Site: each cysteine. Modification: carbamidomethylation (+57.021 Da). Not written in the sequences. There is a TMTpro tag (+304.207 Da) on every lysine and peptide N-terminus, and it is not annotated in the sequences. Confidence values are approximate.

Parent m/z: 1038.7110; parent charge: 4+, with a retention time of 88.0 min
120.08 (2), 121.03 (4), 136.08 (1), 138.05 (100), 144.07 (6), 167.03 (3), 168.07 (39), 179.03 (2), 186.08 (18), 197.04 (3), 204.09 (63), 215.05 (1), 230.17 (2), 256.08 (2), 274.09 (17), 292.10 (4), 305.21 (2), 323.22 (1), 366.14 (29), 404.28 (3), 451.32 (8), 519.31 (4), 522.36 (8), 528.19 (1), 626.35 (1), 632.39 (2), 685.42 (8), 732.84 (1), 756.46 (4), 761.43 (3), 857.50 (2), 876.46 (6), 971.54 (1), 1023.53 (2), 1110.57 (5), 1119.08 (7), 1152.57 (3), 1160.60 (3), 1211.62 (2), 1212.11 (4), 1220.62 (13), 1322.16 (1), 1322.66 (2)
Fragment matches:
120.08: Imm-F
136.08: Imm-Y
138.05: HexNAc fragment
144.07: HexNAc fragment
168.07: HexNAc-2H2O
186.08: HexNAc-H2O
204.09: HexNAc
274.09: NeuAc-H2O
292.10: NeuAc
305.21: cleaved tag
366.14: HexHexNAc
404.28: b1
451.32: y1
519.31: b2
522.36: y2
528.19: Hex2HexNAc
632.39: b3
685.42: y3
756.46: y4
761.43: b4
857.50: y5
876.46: b5
971.54: y6
1023.53: b6
1119.08: Y0²⁺
1152.57: b7
1220.62: Y1²⁺
1322.16: Y2²⁺
1322.66: Y2²⁺ 13C
Likeliest peptide: VDLEDFEN[+1913.6770]NTAYAK via the M+1 peak
Posterior probability: 0.90
Modifications: an N-glycan of composition HexNAc4Hex5NeuAc1 on N8
Matched intensity: 91%
Cleavages seen: 13 of 13
Neutral mass: 4150.815 Da (M+1 peak)
Residues the ladder does not order: none

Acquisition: Sampled organism(s): Homo sapiens. Digest: trypsin. The peptide ions were fragmented by HCD; the mass spectrometer was Orbitrap Exploris 480.